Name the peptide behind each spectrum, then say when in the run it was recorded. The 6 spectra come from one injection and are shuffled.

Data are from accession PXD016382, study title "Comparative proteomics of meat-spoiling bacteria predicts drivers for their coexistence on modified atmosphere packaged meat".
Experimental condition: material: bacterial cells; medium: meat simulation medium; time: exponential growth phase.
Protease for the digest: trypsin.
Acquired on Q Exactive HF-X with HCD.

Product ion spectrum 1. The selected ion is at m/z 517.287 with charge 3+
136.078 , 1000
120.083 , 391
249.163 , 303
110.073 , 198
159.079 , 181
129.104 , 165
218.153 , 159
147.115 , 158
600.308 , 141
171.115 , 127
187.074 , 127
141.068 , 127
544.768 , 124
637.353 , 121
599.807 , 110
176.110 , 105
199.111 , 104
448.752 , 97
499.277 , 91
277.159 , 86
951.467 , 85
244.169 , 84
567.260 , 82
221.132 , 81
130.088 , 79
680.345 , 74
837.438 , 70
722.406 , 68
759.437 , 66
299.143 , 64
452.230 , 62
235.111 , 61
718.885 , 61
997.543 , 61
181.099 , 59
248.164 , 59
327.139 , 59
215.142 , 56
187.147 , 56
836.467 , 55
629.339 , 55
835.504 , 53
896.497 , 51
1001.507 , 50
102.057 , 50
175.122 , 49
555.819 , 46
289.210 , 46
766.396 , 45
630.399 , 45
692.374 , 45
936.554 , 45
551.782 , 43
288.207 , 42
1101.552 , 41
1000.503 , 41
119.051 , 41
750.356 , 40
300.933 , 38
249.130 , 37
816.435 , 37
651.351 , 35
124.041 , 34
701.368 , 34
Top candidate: IYYLTHEAVLEAK (0.99)
Peak identities:
136.078 , 1000 <Imm-Y>
120.083 , 391 <n/a>
249.163 , 303 <a(2)>
110.073 , 198 <Imm-H>
159.079 , 181 <n/a>
129.104 , 165 <y(1)-H2O>
218.153 , 159 <y(2)>
147.115 , 158 <y(1)>
600.308 , 141 <n/a>
171.115 , 127 <int(AV)>
187.074 , 127 <n/a>
141.068 , 127 <n/a>
544.768 , 124 <n/a>
637.353 , 121 <y(11)++>
599.807 , 110 <n/a>
176.110 , 105 <n/a>
199.111 , 104 <n/a>
448.752 , 97 <y(8)++>
499.277 , 91 <y(9)++>
277.159 , 86 <b(2)>
951.467 , 85 <n/a>
244.169 , 84 <n/a>
567.260 , 82 <n/a>
221.132 , 81 <n/a>
130.088 , 79 <y(1)-NH3>
680.345 , 74 <n/a>
837.438 , 70 <n/a>
722.406 , 68 <n/a>
759.437 , 66 <y(7)>
299.143 , 64 <int(YY-CO)>
452.230 , 62 <n/a>
235.111 , 61 <n/a>
718.885 , 61 <y(12)++>
997.543 , 61 <y(9)>
181.099 , 59 <n/a>
248.164 , 59 <n/a>
327.139 , 59 <int(YY)>
215.142 , 56 <int(LT)>
187.147 , 56 <int(LT-CO)>
836.467 , 55 <n/a>
629.339 , 55 <n/a>
835.504 , 53 <n/a>
896.497 , 51 <y(8)>
1001.507 , 50 <n/a>
102.057 , 50 <Imm-E>
175.122 , 49 <n/a>
555.819 , 46 <y(10)++>
289.210 , 46 <n/a>
766.396 , 45 <n/a>
630.399 , 45 <n/a>
692.374 , 45 <n/a>
936.554 , 45 <n/a>
551.782 , 43 <n/a>
288.207 , 42 <n/a>
1101.552 , 41 <n/a>
1000.503 , 41 <n/a>
119.051 , 41 <n/a>
750.356 , 40 <n/a>
300.933 , 38 <n/a>
249.130 , 37 <n/a>
816.435 , 37 <n/a>
651.351 , 35 <n/a>
124.041 , 34 <n/a>
701.368 , 34 <n/a>
Retention time: 44.0 min

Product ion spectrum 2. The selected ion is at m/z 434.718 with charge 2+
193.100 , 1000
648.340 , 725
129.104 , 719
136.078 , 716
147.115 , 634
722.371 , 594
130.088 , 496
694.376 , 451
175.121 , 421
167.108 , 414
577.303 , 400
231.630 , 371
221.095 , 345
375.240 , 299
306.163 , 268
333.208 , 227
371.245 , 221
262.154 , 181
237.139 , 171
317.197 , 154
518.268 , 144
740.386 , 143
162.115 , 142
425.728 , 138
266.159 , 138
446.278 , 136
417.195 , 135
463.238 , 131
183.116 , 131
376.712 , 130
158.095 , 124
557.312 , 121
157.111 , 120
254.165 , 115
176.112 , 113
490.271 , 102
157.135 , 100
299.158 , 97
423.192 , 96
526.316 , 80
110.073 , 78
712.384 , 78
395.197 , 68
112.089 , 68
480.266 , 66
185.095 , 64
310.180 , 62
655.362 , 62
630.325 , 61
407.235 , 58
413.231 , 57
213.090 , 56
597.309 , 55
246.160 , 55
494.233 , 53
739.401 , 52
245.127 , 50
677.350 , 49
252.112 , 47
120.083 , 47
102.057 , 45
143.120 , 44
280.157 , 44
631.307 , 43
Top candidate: GYASDISR (0.99)
Peak identities:
193.100 , 1000 <a(2)>
648.340 , 725 <y(6)>
129.104 , 719 <n/a>
136.078 , 716 <Imm-Y>
147.115 , 634 <n/a>
722.371 , 594 <n/a>
130.088 , 496 <n/a>
694.376 , 451 <n/a>
175.121 , 421 <y(1)>
167.108 , 414 <n/a>
577.303 , 400 <y(5)>
231.630 , 371 <n/a>
221.095 , 345 <b(2)>
375.240 , 299 <y(3)>
306.163 , 268 <n/a>
333.208 , 227 <n/a>
371.245 , 221 <n/a>
262.154 , 181 <y(2)>
237.139 , 171 <n/a>
317.197 , 154 <n/a>
518.268 , 144 <n/a>
740.386 , 143 <n/a>
162.115 , 142 <n/a>
425.728 , 138 <n/a>
266.159 , 138 <n/a>
446.278 , 136 <n/a>
417.195 , 135 <n/a>
463.238 , 131 <n/a>
183.116 , 131 <n/a>
376.712 , 130 <n/a>
158.095 , 124 <y(1)-NH3>
557.312 , 121 <n/a>
157.111 , 120 <y(1)-H2O>
254.165 , 115 <n/a>
176.112 , 113 <n/a>
490.271 , 102 <y(4)>
157.135 , 100 <n/a>
299.158 , 97 <n/a>
423.192 , 96 <n/a>
526.316 , 80 <n/a>
110.073 , 78 <n/a>
712.384 , 78 <n/a>
395.197 , 68 <n/a>
112.089 , 68 <Imm-R-NH3>
480.266 , 66 <n/a>
185.095 , 64 <n/a>
310.180 , 62 <n/a>
655.362 , 62 <n/a>
630.325 , 61 <y(6)-H2O>
407.235 , 58 <n/a>
413.231 , 57 <n/a>
213.090 , 56 <n/a>
597.309 , 55 <n/a>
246.160 , 55 <n/a>
494.233 , 53 <n/a>
739.401 , 52 <n/a>
245.127 , 50 <y(2)-NH3>
677.350 , 49 <n/a>
252.112 , 47 <n/a>
120.083 , 47 <n/a>
102.057 , 45 <n/a>
143.120 , 44 <n/a>
280.157 , 44 <n/a>
631.307 , 43 <y(6)-NH3>
Retention time: 29.0 min

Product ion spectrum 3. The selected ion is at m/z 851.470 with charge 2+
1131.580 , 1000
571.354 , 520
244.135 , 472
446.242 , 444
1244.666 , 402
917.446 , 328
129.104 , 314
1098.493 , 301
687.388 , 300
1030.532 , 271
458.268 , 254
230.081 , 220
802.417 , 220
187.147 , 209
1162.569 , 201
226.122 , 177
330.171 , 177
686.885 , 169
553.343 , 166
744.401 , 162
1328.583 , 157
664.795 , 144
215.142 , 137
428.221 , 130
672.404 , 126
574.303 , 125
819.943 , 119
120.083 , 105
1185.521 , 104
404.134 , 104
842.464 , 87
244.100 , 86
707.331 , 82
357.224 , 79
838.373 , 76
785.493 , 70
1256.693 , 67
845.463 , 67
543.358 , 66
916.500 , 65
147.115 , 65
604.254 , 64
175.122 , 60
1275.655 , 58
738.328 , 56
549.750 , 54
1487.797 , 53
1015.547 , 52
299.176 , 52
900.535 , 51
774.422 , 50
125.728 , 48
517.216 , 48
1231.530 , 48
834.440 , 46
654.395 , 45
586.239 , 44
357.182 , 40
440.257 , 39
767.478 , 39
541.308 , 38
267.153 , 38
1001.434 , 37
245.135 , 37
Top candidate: TLDKITLDDIQPSSR (0.99)
Peak identities:
1131.580 , 1000 <y(10)>
571.354 , 520 <b(5)>
244.135 , 472 <int(DK)>
446.242 , 444 <y(4)>
1244.666 , 402 <y(11)>
917.446 , 328 <y(8)>
129.104 , 314 <n/a>
1098.493 , 301 <n/a>
687.388 , 300 <y(6)>
1030.532 , 271 <y(9)>
458.268 , 254 <b(4)>
230.081 , 220 <n/a>
802.417 , 220 <y(7)>
187.147 , 209 <a(2)>
1162.569 , 201 <n/a>
226.122 , 177 <int(QP)>
330.171 , 177 <b(3)>
686.885 , 169 <y(12)++>
553.343 , 166 <b(5)-H2O>
744.401 , 162 <y(13)++>
1328.583 , 157 <n/a>
664.795 , 144 <n/a>
215.142 , 137 <b(2)>
428.221 , 130 <n/a>
672.404 , 126 <b(6)>
574.303 , 125 <y(5)>
819.943 , 119 <n/a>
120.083 , 105 <n/a>
1185.521 , 104 <n/a>
404.134 , 104 <n/a>
842.464 , 87 <p-H2O++>
244.100 , 86 <n/a>
707.331 , 82 <n/a>
357.224 , 79 <n/a>
838.373 , 76 <n/a>
785.493 , 70 <b(7)>
1256.693 , 67 <b(11)>
845.463 , 67 <n/a>
543.358 , 66 <a(5)>
916.500 , 65 <n/a>
147.115 , 65 <n/a>
604.254 , 64 <n/a>
175.122 , 60 <y(1)>
1275.655 , 58 <n/a>
738.328 , 56 <n/a>
549.750 , 54 <n/a>
1487.797 , 53 <y(13)>
1015.547 , 52 <b(9)>
299.176 , 52 <n/a>
900.535 , 51 <n/a>
774.422 , 50 <n/a>
125.728 , 48 <n/a>
517.216 , 48 <n/a>
1231.530 , 48 <n/a>
834.440 , 46 <n/a>
654.395 , 45 <b(6)-H2O>
586.239 , 44 <n/a>
357.182 , 40 <int(DIQ)>
440.257 , 39 <b(4)-H2O>
767.478 , 39 <b(7)-H2O>
541.308 , 38 <n/a>
267.153 , 38 <n/a>
1001.434 , 37 <n/a>
245.135 , 37 <n/a>
Likely also present: LANEIMDAANNTGAAVK/2 at m/z 851.94, with y(1) 147.115, b(3) 299.176, b(4) 428.221, b(5) 541.308, y(8) 774.422, y(9) 845.463, y(10) 916.500, y(12) 1162.569, y(13) 1275.655
Retention time: 44.5 min

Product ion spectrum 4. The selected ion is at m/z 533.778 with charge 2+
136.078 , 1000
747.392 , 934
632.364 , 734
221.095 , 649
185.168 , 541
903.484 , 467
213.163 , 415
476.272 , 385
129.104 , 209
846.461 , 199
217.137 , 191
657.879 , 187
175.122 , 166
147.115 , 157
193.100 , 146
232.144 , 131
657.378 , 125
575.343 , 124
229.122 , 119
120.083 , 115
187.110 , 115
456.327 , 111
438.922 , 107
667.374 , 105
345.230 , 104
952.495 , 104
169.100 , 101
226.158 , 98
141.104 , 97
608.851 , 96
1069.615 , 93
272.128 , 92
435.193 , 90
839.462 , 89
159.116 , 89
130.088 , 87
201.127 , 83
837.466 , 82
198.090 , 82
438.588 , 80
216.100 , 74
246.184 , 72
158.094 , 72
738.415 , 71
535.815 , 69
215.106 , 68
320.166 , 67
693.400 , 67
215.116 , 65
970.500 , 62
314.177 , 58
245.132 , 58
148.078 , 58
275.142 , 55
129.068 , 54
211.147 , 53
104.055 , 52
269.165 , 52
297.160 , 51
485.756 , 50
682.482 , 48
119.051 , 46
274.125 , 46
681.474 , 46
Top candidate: YGVDGVMIGR (0.99)
Peak identities:
136.078 , 1000 <Imm-Y>
747.392 , 934 <y(7)>
632.364 , 734 <y(6)>
221.095 , 649 <b(2)>
185.168 , 541 <n/a>
903.484 , 467 <y(9)>
213.163 , 415 <n/a>
476.272 , 385 <y(4)>
129.104 , 209 <n/a>
846.461 , 199 <y(8)>
217.137 , 191 <n/a>
657.879 , 187 <n/a>
175.122 , 166 <y(1)>
147.115 , 157 <n/a>
193.100 , 146 <a(2)>
232.144 , 131 <y(2)>
657.378 , 125 <n/a>
575.343 , 124 <y(5)>
229.122 , 119 <n/a>
120.083 , 115 <n/a>
187.110 , 115 <int(VD-CO)>
456.327 , 111 <n/a>
438.922 , 107 <n/a>
667.374 , 105 <n/a>
345.230 , 104 <y(3)>
952.495 , 104 <n/a>
169.100 , 101 <n/a>
226.158 , 98 <n/a>
141.104 , 97 <n/a>
608.851 , 96 <n/a>
1069.615 , 93 <n/a>
272.128 , 92 <int(GVD)>
435.193 , 90 <b(4)>
839.462 , 89 <n/a>
159.116 , 89 <n/a>
130.088 , 87 <n/a>
201.127 , 83 <n/a>
837.466 , 82 <n/a>
198.090 , 82 <n/a>
438.588 , 80 <n/a>
216.100 , 74 <n/a>
246.184 , 72 <n/a>
158.094 , 72 <y(1)-NH3>
738.415 , 71 <n/a>
535.815 , 69 <n/a>
215.106 , 68 <int(VD)>
320.166 , 67 <b(3)>
693.400 , 67 <n/a>
215.116 , 65 <y(2)-NH3>
970.500 , 62 <n/a>
314.177 , 58 <n/a>
245.132 , 58 <n/a>
148.078 , 58 <n/a>
275.142 , 55 <n/a>
129.068 , 54 <n/a>
211.147 , 53 <n/a>
104.055 , 52 <Imm-M>
269.165 , 52 <n/a>
297.160 , 51 <n/a>
485.756 , 50 <n/a>
682.482 , 48 <n/a>
119.051 , 46 <n/a>
274.125 , 46 <n/a>
681.474 , 46 <n/a>
Retention time: 44.7 min

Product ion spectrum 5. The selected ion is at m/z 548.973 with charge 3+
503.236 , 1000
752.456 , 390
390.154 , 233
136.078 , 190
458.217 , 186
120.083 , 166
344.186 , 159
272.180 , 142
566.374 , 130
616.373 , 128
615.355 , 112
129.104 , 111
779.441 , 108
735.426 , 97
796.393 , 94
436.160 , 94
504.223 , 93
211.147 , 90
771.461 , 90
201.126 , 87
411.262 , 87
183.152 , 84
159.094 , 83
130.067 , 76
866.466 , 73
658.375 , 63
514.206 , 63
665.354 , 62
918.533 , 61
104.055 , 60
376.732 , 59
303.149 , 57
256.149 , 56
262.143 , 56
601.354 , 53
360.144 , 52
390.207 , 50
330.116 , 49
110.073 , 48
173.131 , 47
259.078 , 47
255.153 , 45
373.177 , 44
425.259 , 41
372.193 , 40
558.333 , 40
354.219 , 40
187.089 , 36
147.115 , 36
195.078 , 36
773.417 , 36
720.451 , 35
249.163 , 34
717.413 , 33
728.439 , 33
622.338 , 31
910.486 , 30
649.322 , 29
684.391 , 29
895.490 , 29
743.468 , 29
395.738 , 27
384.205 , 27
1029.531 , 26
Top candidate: VGALHGSLMYLLQDK (0.99)
Peak identities:
503.236 , 1000 <n/a>
752.456 , 390 <n/a>
390.154 , 233 <n/a>
136.078 , 190 <Imm-Y>
458.217 , 186 <n/a>
120.083 , 166 <n/a>
344.186 , 159 <n/a>
272.180 , 142 <n/a>
566.374 , 130 <n/a>
616.373 , 128 <y(5)>
615.355 , 112 <n/a>
129.104 , 111 <a(2)>
779.441 , 108 <y(6)>
735.426 , 97 <b(8)>
796.393 , 94 <n/a>
436.160 , 94 <n/a>
504.223 , 93 <n/a>
211.147 , 90 <n/a>
771.461 , 90 <n/a>
201.126 , 87 <n/a>
411.262 , 87 <n/a>
183.152 , 84 <n/a>
159.094 , 83 <n/a>
130.067 , 76 <n/a>
866.466 , 73 <b(9)>
658.375 , 63 <n/a>
514.206 , 63 <n/a>
665.354 , 62 <n/a>
918.533 , 61 <n/a>
104.055 , 60 <Imm-M>
376.732 , 59 <n/a>
303.149 , 57 <n/a>
256.149 , 56 <n/a>
262.143 , 56 <y(2)>
601.354 , 53 <n/a>
360.144 , 52 <n/a>
390.207 , 50 <y(3)>
330.116 , 49 <n/a>
110.073 , 48 <Imm-H>
173.131 , 47 <n/a>
259.078 , 47 <n/a>
255.153 , 45 <n/a>
373.177 , 44 <y(3)-NH3>
425.259 , 41 <n/a>
372.193 , 40 <y(3)-H2O>
558.333 , 40 <n/a>
354.219 , 40 <n/a>
187.089 , 36 <y(3)-NH3++>
147.115 , 36 <y(1)>
195.078 , 36 <n/a>
773.417 , 36 <y(14)++>
720.451 , 35 <n/a>
249.163 , 34 <n/a>
717.413 , 33 <b(8)-H2O>
728.439 , 33 <n/a>
622.338 , 31 <b(7)>
910.486 , 30 <y(7)>
649.322 , 29 <n/a>
684.391 , 29 <n/a>
895.490 , 29 <n/a>
743.468 , 29 <n/a>
395.738 , 27 <n/a>
384.205 , 27 <n/a>
1029.531 , 26 <b(10)>
Likely also present: RPIGSFIFLGPTGVGK/3 at m/z 549.33, with y(6) 558.333, y(7) 615.355, b(6) 658.375, y(8) 728.439, b(7) 771.461, b(8) 918.533
Retention time: 54.7 min

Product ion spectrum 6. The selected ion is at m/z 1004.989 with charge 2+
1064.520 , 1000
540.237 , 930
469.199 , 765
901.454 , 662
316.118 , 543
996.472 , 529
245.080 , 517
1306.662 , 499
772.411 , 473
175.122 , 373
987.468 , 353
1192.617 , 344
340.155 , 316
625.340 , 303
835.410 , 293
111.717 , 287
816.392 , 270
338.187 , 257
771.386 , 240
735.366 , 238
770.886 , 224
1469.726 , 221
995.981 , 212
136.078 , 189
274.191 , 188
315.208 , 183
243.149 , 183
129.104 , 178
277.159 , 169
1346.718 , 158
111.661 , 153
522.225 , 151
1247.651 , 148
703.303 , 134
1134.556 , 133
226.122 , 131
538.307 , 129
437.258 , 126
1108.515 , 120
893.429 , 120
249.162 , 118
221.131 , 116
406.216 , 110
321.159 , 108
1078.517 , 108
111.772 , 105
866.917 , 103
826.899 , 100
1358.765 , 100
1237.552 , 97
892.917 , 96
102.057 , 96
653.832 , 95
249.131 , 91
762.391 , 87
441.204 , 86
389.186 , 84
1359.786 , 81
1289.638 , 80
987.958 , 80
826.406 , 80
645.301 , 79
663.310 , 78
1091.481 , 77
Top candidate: [-17.0265]-QIDEAYNKYEFSTVYR (0.90)
Peak identities:
1064.520 , 1000 <y(8)>
540.237 , 930 <b(5)>
469.199 , 765 <b(4)>
901.454 , 662 <y(7)>
316.118 , 543 <int(DEA)>
996.472 , 529 <p-NH3++>
245.080 , 517 <int(DE)>
1306.662 , 499 <y(10)>
772.411 , 473 <y(6)>
175.122 , 373 <y(1)>
987.468 , 353 <n/a>
1192.617 , 344 <y(9)>
340.155 , 316 <b(3)>
625.340 , 303 <y(5)>
835.410 , 293 <y(13)++>
111.717 , 287 <n/a>
816.392 , 270 <n/a>
338.187 , 257 <y(2)>
771.386 , 240 <y(12)++ iso1>
735.366 , 238 <y(11)++>
770.886 , 224 <y(12)++>
1469.726 , 221 <y(11)>
995.981 , 212 <p-H2O++>
136.078 , 189 <Imm-Y>
274.191 , 188 <n/a>
315.208 , 183 <n/a>
243.149 , 183 <int(NK)>
129.104 , 178 <n/a>
277.159 , 169 <n/a>
1346.718 , 158 <n/a>
111.661 , 153 <n/a>
522.225 , 151 <b(5)-H2O>
1247.651 , 148 <n/a>
703.303 , 134 <b(6)>
1134.556 , 133 <n/a>
226.122 , 131 <n/a>
538.307 , 129 <y(4)>
437.258 , 126 <y(3)>
1108.515 , 120 <b(9)>
893.429 , 120 <n/a>
249.162 , 118 <n/a>
221.131 , 116 <n/a>
406.216 , 110 <int(YNK)>
321.159 , 108 <y(2)-NH3>
1078.517 , 108 <n/a>
111.772 , 105 <n/a>
866.917 , 103 <n/a>
826.899 , 100 <y(13)-NH3++>
1358.765 , 100 <n/a>
1237.552 , 97 <b(10)>
892.917 , 96 <y(14)++>
102.057 , 96 <Imm-E>
653.832 , 95 <y(10)++>
249.131 , 91 <n/a>
762.391 , 87 <n/a>
441.204 , 86 <a(4)>
389.186 , 84 <n/a>
1359.786 , 81 <n/a>
1289.638 , 80 <y(10)-NH3>
987.958 , 80 <n/a>
826.406 , 80 <y(13)-H2O++>
645.301 , 79 <n/a>
663.310 , 78 <n/a>
1091.481 , 77 <b(9)-NH3>
Retention time: 51.3 min